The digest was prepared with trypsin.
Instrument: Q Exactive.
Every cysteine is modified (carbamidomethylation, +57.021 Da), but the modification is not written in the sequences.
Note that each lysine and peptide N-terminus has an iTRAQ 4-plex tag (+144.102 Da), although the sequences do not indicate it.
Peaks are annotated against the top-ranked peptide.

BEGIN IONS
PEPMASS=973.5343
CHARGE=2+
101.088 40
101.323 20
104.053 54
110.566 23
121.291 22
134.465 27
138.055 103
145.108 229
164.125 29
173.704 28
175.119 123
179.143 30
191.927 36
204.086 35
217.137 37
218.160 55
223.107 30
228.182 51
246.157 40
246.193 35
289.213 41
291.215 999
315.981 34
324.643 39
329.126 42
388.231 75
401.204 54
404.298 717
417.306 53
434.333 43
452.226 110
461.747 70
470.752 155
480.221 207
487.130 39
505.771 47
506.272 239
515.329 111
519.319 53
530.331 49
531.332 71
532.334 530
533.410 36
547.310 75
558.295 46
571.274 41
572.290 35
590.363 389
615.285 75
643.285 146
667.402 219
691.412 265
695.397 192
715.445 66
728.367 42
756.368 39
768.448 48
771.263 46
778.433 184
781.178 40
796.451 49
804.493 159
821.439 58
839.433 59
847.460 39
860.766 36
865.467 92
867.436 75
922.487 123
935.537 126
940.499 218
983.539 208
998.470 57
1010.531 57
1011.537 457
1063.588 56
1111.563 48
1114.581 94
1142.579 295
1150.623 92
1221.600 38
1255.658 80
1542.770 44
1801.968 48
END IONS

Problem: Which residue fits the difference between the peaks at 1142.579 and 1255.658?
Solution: Between the peaks lies a gap of 113.079, matching leucine or isoleucine (L/I), for which the residue mass is 113.084.

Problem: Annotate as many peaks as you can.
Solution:
- y1+, 291.215
- y2+, 404.298
- y4+, 590.363
- y5+, 691.412
- y6+, 804.493
- y7+, 935.537
- y9+, 1063.588
- y10+, 1150.623
- b1+, 417.306
- b2+, 532.334
- b3+, 695.397
- b4+, 796.451
- b6+, 940.499
- b7+, 1011.537
- b7++, 506.272
- b8+, 1142.579
- b9+, 1255.658
- b12+, 1542.770
- y3-H2O+, 515.329
- b4-H2O+, 778.433
- b5-H2O+, 865.467
- b6-H2O+, 922.487
- a3+, 667.402
- a4+, 768.448
- a7+, 983.539
- a8+, 1114.581
- LTGE internal, 401.204
- imm(M), 104.053
- intact tag, 145.108

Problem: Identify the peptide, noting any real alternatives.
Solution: KDYTSGAMLTGELK
Confidence in the match: firm, 99%

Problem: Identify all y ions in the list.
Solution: y1, y2, y4, y5, y6, y7, y9 and y10.

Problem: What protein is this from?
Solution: Tryptophan--tRNA ligase, cytoplasmic (Wars1, P32921), residues 422 to 435.